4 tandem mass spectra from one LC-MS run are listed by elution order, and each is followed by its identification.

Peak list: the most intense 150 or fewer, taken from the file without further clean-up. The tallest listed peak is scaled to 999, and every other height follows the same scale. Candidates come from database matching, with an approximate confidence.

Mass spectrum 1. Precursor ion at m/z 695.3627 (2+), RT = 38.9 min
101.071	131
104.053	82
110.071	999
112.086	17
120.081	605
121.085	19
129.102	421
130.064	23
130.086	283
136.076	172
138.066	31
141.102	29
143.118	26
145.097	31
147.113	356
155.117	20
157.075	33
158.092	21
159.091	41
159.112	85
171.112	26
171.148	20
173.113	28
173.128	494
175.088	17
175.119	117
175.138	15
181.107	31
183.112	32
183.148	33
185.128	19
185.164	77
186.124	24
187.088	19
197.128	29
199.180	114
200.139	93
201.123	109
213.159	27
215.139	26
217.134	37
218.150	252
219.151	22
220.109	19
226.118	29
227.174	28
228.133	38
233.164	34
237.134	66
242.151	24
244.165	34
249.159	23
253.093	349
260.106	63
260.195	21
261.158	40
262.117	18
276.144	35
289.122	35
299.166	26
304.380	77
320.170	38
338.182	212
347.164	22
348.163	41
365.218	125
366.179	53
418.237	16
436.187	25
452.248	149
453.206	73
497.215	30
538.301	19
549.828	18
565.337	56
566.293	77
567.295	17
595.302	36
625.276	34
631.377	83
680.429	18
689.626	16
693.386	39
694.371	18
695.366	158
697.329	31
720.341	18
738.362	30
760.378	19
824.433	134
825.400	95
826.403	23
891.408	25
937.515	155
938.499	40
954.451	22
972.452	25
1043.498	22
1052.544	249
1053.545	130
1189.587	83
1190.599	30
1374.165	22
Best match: TVHDLMQLSFAK 99%
Elemental formula: C62H100N16O18S
Source protein: AMP-dependent synthetase/ligase domain-containing protein (PCOR1329_LOCUS56469, A0ABN9VE97)
Order not fixed by the main ion series: T1-V2
Ions assigned:
immonium Q 101.071
immonium M 104.053
immonium H 110.071
immonium F 120.081
immonium F M+1 121.085
y1-H2O 129.102
y1-NH3 130.086
y1 147.113
a2 173.128
b2-H2O 183.112
y2-H2O 200.139
b2 201.123
y2 218.150
y2 M+1 219.151
int VH 237.134
int QL 242.151
int HD 253.093
int MQ 260.106
b3-H2O 320.170
b3 338.182
y3 365.218
int HDL 366.179
y4 452.248
b4 453.206
int HDLM 497.215
a5 538.301
y5 565.337
b5 566.293
b5 M+1 567.295
y10++ 595.302
y6 693.386
precursor++ 695.366
b6 697.329
y7 824.433
y8 937.515
y9 1052.544
y9 M+1 1053.545

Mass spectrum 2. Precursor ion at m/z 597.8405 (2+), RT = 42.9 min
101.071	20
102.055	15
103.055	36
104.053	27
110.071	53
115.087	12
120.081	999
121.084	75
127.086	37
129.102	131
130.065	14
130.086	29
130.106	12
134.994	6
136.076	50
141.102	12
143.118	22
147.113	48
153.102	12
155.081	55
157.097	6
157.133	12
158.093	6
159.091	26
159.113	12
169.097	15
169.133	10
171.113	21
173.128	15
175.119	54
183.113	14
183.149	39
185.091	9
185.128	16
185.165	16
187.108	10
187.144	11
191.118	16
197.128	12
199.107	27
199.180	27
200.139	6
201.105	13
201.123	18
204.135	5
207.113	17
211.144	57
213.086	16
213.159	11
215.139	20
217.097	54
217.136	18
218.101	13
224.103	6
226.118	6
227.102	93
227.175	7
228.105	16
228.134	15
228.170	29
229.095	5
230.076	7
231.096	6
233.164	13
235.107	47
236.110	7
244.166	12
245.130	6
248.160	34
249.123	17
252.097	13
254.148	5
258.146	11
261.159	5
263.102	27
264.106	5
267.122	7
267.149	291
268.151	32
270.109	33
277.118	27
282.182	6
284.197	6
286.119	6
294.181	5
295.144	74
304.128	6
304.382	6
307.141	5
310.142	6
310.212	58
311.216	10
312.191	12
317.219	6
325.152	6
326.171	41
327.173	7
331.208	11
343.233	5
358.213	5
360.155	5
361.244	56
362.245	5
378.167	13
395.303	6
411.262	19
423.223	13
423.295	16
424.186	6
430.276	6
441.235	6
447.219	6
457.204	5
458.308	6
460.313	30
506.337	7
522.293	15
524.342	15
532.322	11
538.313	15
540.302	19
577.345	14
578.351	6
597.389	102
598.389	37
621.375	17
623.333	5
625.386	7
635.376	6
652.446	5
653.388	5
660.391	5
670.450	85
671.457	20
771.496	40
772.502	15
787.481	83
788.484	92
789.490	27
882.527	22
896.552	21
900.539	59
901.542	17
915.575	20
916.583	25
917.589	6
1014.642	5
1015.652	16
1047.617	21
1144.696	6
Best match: FFETPLVLTK 99%
Elemental formula: C59H91N11O15
Order not fixed by the main ion series: P5-L6
Ions assigned:
immonium E 102.055
immonium F 120.081
immonium F M+1 121.084
y1-H2O 129.102
y1-NH3 130.086
y1-H2O M+1 130.106
y1 147.113
int TP-CO 171.113
int PL-CO 183.149
int LV-CO 185.165
int LT-CO 187.144
int LT-H2O 197.128
int TP 199.107
int PL 211.144
int ET-H2O 213.086
int LV 213.159
int LT 215.139
int ET 231.096
y2 248.160
int FE-CO 249.123
a2 267.149
a2 M+1 268.151
int FE 277.118
int TPL-H2O 294.181
b2 295.144
int PLV 310.212
int PLV M+1 311.216
int TPL 312.191
y3-H2O 343.233
int FET-H2O 360.155
y3 361.244
y3 M+1 362.245
int FET 378.167
int TPLV 411.262
int PLVL 423.295
b3 424.186
int ETPL 441.235
y4 460.313
int PLVLT 524.342
y6 670.450
y6 M+1 671.457
y7 771.496
y7 M+1 772.502
y8-H2O 882.527
y8 900.539
y8 M+1 901.542
y9 1047.617

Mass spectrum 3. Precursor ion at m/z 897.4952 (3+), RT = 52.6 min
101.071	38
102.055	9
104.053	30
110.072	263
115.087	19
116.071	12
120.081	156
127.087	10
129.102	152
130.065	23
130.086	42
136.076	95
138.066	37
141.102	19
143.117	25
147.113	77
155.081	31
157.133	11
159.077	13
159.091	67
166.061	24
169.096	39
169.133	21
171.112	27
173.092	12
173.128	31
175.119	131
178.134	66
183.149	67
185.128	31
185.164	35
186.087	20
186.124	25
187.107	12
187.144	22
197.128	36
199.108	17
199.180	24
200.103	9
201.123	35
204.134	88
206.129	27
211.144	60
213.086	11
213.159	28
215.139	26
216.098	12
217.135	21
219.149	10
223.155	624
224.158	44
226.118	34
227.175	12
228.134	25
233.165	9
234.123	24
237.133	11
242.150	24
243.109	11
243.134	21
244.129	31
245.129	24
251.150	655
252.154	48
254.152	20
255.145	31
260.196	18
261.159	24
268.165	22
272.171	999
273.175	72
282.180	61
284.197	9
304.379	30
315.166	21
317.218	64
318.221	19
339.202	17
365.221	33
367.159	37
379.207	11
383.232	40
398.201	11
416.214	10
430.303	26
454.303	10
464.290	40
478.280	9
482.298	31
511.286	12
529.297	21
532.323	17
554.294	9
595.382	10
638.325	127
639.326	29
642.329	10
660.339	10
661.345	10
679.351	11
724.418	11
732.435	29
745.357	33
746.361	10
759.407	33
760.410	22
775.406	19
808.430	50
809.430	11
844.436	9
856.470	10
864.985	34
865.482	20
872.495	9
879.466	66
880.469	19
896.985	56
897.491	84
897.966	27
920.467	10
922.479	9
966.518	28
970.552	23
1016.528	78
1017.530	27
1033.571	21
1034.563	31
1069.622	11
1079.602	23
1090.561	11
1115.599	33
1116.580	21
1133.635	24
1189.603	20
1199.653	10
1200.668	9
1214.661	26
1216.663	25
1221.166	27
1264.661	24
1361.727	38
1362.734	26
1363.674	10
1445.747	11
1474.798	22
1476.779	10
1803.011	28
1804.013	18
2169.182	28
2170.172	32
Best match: HLPLATVLENQIFVVHAGIPGPDPR 99%
Elemental formula: C124H196N34O33
Source protein: Serine/threonine-protein phosphatase (PCOR1329_LOCUS77644, A0ABN9XQ91)
Order not fixed by the main ion series: H1-L2, P3-A5, T6-V7, L8-Q11, G18-I19, P20-D23
Ions assigned:
immonium Q 101.071
immonium E 102.055
immonium H 110.072
immonium F 120.081
int PG-CO 127.087
int GI-CO 143.117
int PG 155.081
int LA-CO 157.133
int GI 171.112
int AT 173.092
int TV-CO 173.128
y1 175.119
int LP-CO 183.149
int LA 185.128
int VL-CO 185.164
int TV 201.123
int LP 211.144
int PD 213.086
int VL 213.159
int LE-CO 215.139
a2 223.155
a2 M+1 224.158
int IF-CO 233.165
int VH 237.133
int QI 242.150
int NQ 243.109
int LE 243.134
b2 251.150
b2 M+1 252.154
y2-NH3 255.145
int IF 261.159
int GIP 268.165
y2 272.171
y2 M+1 273.175
int PLA 282.180
int AGIP 339.202
int PGPD 367.159
int HAGI 379.207
int PLATV 482.298
b5 532.323
int PLATVL 595.382
y6 638.325
y6 M+1 639.326
b7 732.435
y8 808.430
y8 M+1 809.430
y9 879.466
y9 M+1 880.469
precursor+++ 897.491
y10 1016.528
y10 M+1 1017.530
y11 1115.599
b11-NH3 1199.653
y12 1214.661
b11 1216.663
y13 1361.727
y13 M+1 1362.734
y14 1474.798

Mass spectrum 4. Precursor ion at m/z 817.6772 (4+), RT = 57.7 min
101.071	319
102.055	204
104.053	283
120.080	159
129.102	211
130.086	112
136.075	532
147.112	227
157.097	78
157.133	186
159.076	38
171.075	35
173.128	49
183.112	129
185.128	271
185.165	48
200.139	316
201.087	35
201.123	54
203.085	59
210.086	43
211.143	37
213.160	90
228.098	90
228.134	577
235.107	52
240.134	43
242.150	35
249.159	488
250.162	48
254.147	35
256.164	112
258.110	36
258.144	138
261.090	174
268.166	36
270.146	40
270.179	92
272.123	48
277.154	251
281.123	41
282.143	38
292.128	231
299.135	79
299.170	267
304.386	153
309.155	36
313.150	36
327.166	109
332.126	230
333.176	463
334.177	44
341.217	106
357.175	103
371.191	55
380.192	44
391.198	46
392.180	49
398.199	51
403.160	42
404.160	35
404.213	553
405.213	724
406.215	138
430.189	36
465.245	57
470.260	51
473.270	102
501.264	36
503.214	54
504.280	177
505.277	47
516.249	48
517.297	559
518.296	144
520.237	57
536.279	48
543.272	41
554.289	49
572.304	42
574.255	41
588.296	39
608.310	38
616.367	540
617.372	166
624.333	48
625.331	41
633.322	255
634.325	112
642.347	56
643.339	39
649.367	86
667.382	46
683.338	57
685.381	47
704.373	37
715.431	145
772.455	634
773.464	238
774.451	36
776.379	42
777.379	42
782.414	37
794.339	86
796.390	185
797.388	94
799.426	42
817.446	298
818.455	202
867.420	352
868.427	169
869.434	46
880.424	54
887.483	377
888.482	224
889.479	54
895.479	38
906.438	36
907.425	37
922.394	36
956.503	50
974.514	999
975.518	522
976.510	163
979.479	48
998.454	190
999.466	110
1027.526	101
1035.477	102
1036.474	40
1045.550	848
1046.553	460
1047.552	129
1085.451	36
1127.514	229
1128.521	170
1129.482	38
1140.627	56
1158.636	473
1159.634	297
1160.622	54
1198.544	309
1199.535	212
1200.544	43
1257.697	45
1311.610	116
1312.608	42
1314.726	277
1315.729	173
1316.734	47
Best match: LYQVEYAM[Oxidation]EAINLAGSTVGVLAADGVVLAGEK 90%
Elemental formula: C145H235N35O48S
Source protein: Proteasome subunit alpha type (PCOR1329_LOCUS74606, A0ABN9XD43)
Order not fixed by the main ion series: L1-Y2, M8-A23, G30-E31
Ions assigned:
immonium Q 101.071
immonium E 102.055
immonium M 104.053
y1-H2O 129.102
y1-NH3 130.086
immonium Y 136.075
y1 147.112
int VG 157.097
int AI-CO 157.133
int TV-CO 173.128
int TV-H2O 183.112
int AI 185.128
int VL-CO 185.165
int QV-CO 200.139
int EA 201.087
int TV 201.123
int VL 213.160
int QV 228.134
int YA 235.107
int LAG 242.150
a2 249.159
a2 M+1 250.162
int VGV 256.164
int AAD 258.110
y2-H2O 258.144
int GVL 270.179
int DGV 272.123
b2 277.154
int YQ 292.128
int AIN 299.170
y3 333.176
y3 M+1 334.177
int INL 341.217
int QVE 357.175
int LAAD 371.191
int YQV 391.198
int VEY 392.180
y4 404.213
b3 405.213
b3 M+1 406.215
b4 504.280
y5 517.297
y5 M+1 518.296
int YQVE 520.237
y6 616.367
y6 M+1 617.372
b5 633.322
b5 M+1 634.325
y7 715.431
y8 772.455
y8 M+1 773.464
b6 796.390
b6 M+1 797.388
b7 867.420
b7 M+1 868.427
b7 M+2 869.434
y9 887.483
y9 M+1 888.482
y9 M+2 889.479

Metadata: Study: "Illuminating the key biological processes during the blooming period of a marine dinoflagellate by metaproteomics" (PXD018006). The material is from Prorocentrum donghaiense. The sample: material: cells (field phytoplankton); setting: coastal sea, dinoflagellate bloom area; extract: tryptic peptides, high-pH reversed-phase fraction. The digestion used trypsin. Precursors were fragmented using HCD; instrument: Q Exactive HF.